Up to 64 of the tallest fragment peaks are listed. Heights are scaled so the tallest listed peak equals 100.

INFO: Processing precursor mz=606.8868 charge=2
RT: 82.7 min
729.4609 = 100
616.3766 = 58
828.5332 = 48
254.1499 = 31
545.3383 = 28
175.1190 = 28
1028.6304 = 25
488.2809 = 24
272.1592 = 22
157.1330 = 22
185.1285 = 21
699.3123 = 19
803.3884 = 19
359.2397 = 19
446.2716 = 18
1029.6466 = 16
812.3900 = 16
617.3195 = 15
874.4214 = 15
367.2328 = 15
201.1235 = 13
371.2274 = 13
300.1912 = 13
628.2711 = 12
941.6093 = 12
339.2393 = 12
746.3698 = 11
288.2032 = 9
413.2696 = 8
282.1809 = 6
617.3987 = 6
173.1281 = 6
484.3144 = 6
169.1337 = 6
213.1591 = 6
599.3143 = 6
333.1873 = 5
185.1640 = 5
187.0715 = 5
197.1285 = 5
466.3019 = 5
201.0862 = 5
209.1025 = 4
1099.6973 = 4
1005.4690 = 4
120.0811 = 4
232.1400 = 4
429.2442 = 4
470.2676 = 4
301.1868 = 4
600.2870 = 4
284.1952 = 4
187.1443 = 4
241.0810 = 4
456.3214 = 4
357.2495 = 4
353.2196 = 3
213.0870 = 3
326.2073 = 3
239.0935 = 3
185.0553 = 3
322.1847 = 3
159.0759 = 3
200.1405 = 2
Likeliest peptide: LASLVIAVLTGR - very high, 99%
Formula: C55H101N15O15
Theoretical neutral mass: 1211.7602 Da
Mass error: -0.9 ppm
Backbone bonds with an ion: 11 of 11
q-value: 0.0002
Protein match: Pre-mycofactocin glycosyltransferase (mftF, P9WMX1)
Position in protein: 337-348
Residues whose order the peaks leave open: none
Peaks accounted for: 729.4609 [y7], 616.3766 [y6], 828.5332 [y8], 254.1499 [b3-H2O], 545.3383 [y5], 175.1190 [y1], 1028.6304 [y10], 272.1592 [b3], 157.1330 [a2], 185.1285 [b2], 446.2716 [y4], 1029.6466 [y10 M+1], 367.2328 [b4-H2O], 201.1235 [internal SL], 371.2274 [internal ASLV], 300.1912 [internal SLV], 941.6093 [y9], 413.2696 [internal SLVI], 282.1809 [internal SLV-H2O], 173.1281 [internal SL-CO], 484.3144 [b5], 213.1591 [internal LV], 333.1873 [y3], 185.1640 [internal LV-CO], 466.3019 [b5-H2O], 1099.6973 [y11], 232.1400 [y2], 429.2442 [y4-NH3], 284.1952 [internal VIA], 456.3214 [a5], 159.0759 [internal AS]
Probable second peptide in the scan: DDLFHALMAGEEEALR, charge 3, m/z 606.29; its peaks: 288.2032 [y2], 359.2397 [y3], 488.2809 [y4], 617.3195 [y5], 628.2711 [b5], 699.3123 [b6], 746.3698 [y6], 803.3884 [y7], 812.3900 [b7], 874.4214 [y8], 1005.4690 [y9]

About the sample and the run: Species: Mycobacterium tuberculosis TBR27. Conditions of this sample: material: inner membrane domain fraction; medium: Middlebrook 7H9 with OADC. Protease for the digest: trypsin. These spectra were measured on Q Exactive.